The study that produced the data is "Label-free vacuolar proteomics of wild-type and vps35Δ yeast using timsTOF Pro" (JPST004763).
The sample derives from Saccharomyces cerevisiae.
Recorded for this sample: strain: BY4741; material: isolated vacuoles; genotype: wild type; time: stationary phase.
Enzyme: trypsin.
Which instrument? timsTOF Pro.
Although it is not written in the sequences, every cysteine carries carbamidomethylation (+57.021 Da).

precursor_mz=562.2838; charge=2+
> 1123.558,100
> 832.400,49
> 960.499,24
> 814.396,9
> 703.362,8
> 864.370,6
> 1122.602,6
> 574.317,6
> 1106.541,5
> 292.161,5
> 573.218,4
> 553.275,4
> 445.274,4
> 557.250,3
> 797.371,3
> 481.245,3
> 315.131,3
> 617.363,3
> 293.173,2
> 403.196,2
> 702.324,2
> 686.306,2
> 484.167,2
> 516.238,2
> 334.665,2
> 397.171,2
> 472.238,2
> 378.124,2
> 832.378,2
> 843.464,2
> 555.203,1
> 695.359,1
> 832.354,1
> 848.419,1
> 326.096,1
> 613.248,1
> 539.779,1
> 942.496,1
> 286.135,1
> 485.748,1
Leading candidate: YKEEENALK (confident)
Modifications: none; Elemental formula: C49H78N12O18; Error: -2.4 ppm; Intensity explained: 79%; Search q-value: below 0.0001; Protein match: Cell division control protein 12 (CDC12, P32468); Species: Saccharomyces cerevisiae; Stretches of unproven order: L8-K9
Explained peaks: 292.161 -> b2 | 397.171 -> b6++ | 403.196 -> b3-H2O | 445.274 -> y4 | 472.238 -> y8-NH3++ | 553.275 -> prec-H2O++ | 574.317 -> y5 | 703.362 -> y6 | 814.396 -> y7-H2O | 832.400 -> y7 | 864.370 -> b7 | 942.496 -> y8-H2O | 960.499 -> y8 | 1123.558 -> prec